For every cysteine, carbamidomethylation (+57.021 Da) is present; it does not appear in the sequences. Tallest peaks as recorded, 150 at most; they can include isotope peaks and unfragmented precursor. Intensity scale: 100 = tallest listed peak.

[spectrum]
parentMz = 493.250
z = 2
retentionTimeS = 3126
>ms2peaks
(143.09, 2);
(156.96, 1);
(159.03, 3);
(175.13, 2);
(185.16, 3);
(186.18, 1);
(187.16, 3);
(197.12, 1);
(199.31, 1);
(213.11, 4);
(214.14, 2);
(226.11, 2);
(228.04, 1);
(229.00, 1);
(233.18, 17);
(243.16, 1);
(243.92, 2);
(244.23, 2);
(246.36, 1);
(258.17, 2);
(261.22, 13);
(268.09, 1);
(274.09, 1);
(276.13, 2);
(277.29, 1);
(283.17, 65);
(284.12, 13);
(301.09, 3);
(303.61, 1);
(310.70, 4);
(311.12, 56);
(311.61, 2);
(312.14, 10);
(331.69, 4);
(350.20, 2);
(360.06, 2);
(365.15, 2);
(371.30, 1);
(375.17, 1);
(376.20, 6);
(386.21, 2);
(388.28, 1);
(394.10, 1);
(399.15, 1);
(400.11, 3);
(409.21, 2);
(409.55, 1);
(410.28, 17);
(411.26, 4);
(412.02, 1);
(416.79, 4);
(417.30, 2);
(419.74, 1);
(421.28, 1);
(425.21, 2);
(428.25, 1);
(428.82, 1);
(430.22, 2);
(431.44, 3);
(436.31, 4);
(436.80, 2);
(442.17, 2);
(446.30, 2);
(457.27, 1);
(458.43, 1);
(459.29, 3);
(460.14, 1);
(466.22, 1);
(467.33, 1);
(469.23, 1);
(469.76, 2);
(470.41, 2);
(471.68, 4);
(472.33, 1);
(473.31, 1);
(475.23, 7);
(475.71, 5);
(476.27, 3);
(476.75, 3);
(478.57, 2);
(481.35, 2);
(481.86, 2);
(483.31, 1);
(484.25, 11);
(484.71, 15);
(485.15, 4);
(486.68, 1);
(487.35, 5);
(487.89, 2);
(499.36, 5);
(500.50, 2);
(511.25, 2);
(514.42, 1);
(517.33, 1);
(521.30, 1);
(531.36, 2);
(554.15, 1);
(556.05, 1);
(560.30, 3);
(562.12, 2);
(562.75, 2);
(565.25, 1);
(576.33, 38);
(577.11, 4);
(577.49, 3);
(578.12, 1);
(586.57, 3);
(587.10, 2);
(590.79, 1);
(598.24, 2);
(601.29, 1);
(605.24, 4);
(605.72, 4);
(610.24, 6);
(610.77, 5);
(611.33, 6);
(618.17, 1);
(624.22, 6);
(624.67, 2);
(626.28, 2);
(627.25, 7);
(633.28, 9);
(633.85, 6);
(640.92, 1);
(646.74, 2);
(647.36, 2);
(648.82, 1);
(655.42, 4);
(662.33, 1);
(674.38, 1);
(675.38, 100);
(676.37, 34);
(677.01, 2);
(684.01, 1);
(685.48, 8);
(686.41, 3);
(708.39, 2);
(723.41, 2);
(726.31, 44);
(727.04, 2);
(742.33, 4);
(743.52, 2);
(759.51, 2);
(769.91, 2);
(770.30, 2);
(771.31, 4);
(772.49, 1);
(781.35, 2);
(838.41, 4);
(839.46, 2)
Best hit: FYVTDGGVK
How sure: 98%
Modified residues: none
Matched intensity: 44%
Bond coverage: 5 of 8
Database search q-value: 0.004
From protein: peptidylprolyl isomerase (AB1Y20_013863, A0AB34IHN5)
Residues: 54-62
Protein's organism: Prymnesium parvum
Observed mass: 984.485 Da
Order not shown by the fragments: D5-V8
Assignments: 475.23 -> y5 | 576.33 -> y6 | 675.38 -> y7 | 838.41 -> y8 | 311.12 -> b2 | 410.28 -> b3 | 839.46 -> b8 | 283.17 -> a2 | 484.25 -> parent-18^2 | 411.26 -> b3 M+1 | 676.37 -> y7 M+1

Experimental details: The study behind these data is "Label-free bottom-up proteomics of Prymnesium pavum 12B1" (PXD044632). Taxonomy: Prymnesium parvum. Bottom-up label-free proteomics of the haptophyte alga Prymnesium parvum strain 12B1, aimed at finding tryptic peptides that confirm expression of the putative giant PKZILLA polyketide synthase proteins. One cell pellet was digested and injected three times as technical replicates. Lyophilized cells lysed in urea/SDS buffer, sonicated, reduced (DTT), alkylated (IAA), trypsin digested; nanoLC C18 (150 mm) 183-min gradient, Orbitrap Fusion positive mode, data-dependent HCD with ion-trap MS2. Conditions of this sample: strain: 12B1; material: lyophilized cell pellet; extract: tryptic peptides (urea/SDS lysate). Cleaved with trypsin. MS2 spectra: CID, acquired on Orbitrap Fusion. Fragment tolerance: 0.5 m/z.